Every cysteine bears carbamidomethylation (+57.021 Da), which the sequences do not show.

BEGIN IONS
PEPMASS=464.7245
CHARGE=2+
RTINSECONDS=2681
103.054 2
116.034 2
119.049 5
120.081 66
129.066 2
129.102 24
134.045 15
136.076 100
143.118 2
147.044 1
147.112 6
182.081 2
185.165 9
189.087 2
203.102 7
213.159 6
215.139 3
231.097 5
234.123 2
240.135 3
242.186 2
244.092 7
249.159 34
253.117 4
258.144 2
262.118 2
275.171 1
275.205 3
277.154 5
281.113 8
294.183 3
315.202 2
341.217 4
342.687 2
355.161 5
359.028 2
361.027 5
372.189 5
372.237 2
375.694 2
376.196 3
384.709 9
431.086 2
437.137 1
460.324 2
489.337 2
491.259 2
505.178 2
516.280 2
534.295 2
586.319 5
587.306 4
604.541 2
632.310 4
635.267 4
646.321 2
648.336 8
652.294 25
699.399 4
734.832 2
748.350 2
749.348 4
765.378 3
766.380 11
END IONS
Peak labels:
134.045,y1
281.113,y2
652.294,y5
765.378,y6
277.154,b2
534.295,b4
648.336,b5
116.034,y1-H2O
635.267,y5-NH3
748.350,y6-NH3
516.280,b4-H2O
249.159,a2
234.123,int. NF-CO
240.135,int. KE-H2O
242.186,int. LK
244.092,int. EN
258.144,int. KE
262.118,int. NF
372.189,int. KEN
120.081,F immonium
136.076,Y immonium
Candidate: YLKENFD [95%]
PTMs: none
Calculated monoisotopic mass: 927.4338 Da
Precursor mass error: +0.7 ppm
Intensity explained: 64%
Bond coverage: 5 of 6
Neutral mass: 927.434 Da

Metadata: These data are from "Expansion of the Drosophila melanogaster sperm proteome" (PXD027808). The sample derives from Drosophila melanogaster. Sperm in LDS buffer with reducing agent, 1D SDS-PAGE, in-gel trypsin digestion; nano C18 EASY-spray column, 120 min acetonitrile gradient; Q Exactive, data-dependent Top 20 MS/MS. Sample details: strain: w1118; material: sperm from seminal vesicles; time: 7 days old; medium: cornmeal medium. Digestion of the proteins employed trypsin. Instrument: Q Exactive.